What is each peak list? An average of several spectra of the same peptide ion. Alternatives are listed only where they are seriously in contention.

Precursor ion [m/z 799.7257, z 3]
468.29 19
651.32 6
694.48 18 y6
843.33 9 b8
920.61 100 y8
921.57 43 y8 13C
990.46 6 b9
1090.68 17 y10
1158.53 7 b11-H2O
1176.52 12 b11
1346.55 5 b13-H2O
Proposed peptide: VSGGSYEYFEGMGLPEL(+6.02)ISEVK - high, 90%
PTMs: a heavy SILAC label on L17
Matched intensity: 90%
Residues whose order the peaks leave open: V1-Y8, E10-G11, G13-L14, P15-E16, L17-K22

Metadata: Material from Escherichia coli was analysed. The data were collected using HCD fragmentation. The fragment scans are low resolution (about ±0.5 m/z).